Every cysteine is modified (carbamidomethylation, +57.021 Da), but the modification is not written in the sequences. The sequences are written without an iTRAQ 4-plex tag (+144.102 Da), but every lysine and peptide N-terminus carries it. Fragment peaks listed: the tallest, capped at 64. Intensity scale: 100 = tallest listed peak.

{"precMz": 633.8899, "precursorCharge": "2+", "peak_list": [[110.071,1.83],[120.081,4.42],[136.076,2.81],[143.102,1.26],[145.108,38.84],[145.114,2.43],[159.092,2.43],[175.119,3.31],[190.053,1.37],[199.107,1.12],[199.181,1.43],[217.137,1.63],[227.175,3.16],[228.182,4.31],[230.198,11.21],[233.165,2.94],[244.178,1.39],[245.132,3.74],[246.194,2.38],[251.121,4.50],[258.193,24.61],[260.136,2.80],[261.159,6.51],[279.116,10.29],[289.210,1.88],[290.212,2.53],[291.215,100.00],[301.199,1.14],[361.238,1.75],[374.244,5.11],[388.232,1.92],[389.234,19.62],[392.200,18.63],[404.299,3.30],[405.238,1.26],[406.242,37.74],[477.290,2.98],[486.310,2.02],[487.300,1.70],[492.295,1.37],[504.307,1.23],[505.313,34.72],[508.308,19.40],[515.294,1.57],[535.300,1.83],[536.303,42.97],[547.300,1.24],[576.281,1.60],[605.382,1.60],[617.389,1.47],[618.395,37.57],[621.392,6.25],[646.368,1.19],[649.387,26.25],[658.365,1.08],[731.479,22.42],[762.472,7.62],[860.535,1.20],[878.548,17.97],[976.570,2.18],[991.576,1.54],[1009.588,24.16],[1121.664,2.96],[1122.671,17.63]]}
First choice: IMFLLVDK
ID confidence: near certain
Chemical formula: C55[13C]6H103N11[15N]2O13S; Intensity explained: 87%; Backbone bonds with an ion: 7 of 7; Protein match: Na(+)/H(+) exchange regulatory cofactor NHE-RF3 (Pdzk1, Q9JIL4); Residues: 207-214; Taxon: Mus musculus; Measured neutral mass: 1265.765 Da; Order taken from the database: none
Fragment ions: {"120.08": "F immonium", "145.11": "tag ion", "199.18": "LL-CO internal", "227.18": "LL internal", "230.20": "a1", "233.17": "FL-CO internal", "251.12": "MF-CO internal", "258.19": "b1", "261.16": "FL internal", "279.12": "MF internal", "291.22": "y1", "361.24": "a2", "374.24": "FLL internal", "388.23": "y2-H2O", "389.23": "b2", "392.20": "MFL internal", "406.24": "y2", "487.30": "y3-H2O", "505.31": "y3", "508.31": "a3", "536.30": "b3", "618.40": "y4", "621.39": "a4", "649.39": "b4", "731.48": "y5", "762.47": "b5", "860.54": "y6-H2O", "878.55": "y6", "976.57": "b7", "991.58": "y7-H2O", "1009.59": "y7"}

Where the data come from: Organism: Mus musculus. Experimental condition: material: sperm; itraq mix: Cmtm4 knockout and wild type. Protease used: trypsin. MS used: Q Exactive.